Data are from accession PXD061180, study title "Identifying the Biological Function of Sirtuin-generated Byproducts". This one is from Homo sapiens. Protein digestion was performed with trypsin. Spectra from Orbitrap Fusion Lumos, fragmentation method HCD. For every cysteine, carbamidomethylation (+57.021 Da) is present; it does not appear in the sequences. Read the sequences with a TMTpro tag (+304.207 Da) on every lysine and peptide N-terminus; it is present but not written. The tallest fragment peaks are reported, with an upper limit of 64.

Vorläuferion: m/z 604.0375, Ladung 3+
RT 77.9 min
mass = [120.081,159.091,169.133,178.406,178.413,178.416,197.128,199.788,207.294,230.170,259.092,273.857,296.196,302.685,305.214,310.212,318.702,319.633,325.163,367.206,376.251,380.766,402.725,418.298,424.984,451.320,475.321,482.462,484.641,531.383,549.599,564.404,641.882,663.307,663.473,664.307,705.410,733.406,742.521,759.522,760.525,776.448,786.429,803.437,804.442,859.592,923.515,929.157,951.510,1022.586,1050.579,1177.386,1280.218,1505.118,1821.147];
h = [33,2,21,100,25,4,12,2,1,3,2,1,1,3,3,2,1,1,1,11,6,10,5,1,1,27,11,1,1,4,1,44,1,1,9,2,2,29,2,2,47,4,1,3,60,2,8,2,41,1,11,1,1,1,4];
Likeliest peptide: AVEEAFVPVIK - 0.99
Modified residues: only the fixed ones; Calculated mass: 1809.0897 Da; Mass error: +0.5 ppm; Intensity explained: 67%; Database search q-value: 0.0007; Residues whose order the peaks leave open: none
Peaks accounted for:
804.442 b5
760.525 y4
564.404 y2
951.510 b6
120.081 Imm-F
733.406 b4
451.320 y1
169.133 int. VP-CO
197.128 int. VP
1050.579 b7
475.321 b2
380.766 y4^2+
663.473 y3
923.515 a6
376.251 b1
776.448 a5
305.214 cleaved tag
310.212 int. PVI
259.092 int. EE
705.410 a4
859.592 y5
786.429 b5-H2O
1022.586 a7
296.196 int. VPV